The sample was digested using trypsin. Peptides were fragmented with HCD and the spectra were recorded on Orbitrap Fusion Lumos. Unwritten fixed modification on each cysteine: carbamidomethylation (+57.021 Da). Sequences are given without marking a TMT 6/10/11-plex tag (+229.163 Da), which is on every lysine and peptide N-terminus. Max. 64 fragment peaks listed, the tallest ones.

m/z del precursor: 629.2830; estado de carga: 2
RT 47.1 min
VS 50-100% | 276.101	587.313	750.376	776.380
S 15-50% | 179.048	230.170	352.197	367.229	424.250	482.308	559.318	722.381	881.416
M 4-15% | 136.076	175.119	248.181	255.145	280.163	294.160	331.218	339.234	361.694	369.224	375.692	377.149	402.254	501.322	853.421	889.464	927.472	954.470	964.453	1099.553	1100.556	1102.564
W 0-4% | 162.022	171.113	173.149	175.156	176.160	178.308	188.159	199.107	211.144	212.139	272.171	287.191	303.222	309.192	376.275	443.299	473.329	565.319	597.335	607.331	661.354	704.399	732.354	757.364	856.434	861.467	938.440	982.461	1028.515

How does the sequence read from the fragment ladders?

Precursor (2+) at m/z 629.2830: neutral mass 1256.551 Da.

y-ion ladder, read starting at the C-terminus, from H2O plus a proton (19.018):
y1 179.048: +160.030 = C(+57.02)
y2 276.101: +97.053 = P
y3 377.149: +101.048 = T
Mass difference, last y ion to MH+: 880.41 = an open gap

b series, read from the N-terminus, beginning at a proton (1.007):
b1 367.229: +366.222 = H with the terminal +229.16
b2 424.250: +57.021 = G
b3 587.313: +163.063 = Y
b4 750.376: +163.063 = Y
b5 881.416: +131.040 = M
b6 982.461: +101.045 = T
Last b ion to MH+ minus water: 257.09 = possibly C(+57.02) + P, or E + Q (order not shown)

The peptide HGYYMTPC is the match, with a theoretical mass of 1256.552 Da.

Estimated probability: 0.99
Peak identities: 276.10: y2, 587.31: b3, 750.38: b4, 179.05: y1, 230.17: cleaved tag, 722.38: a4, 881.42: b5, 424.25: b2, 559.32: a3, 367.23: b1, 853.42: a5, 964.45: b6-H2O, 136.08: imm(Y), 954.47: a6, 339.23: a1, 375.69: b4^2, 377.15: y3, 982.46: b6, 171.11: internal TP-CO, 199.11: internal TP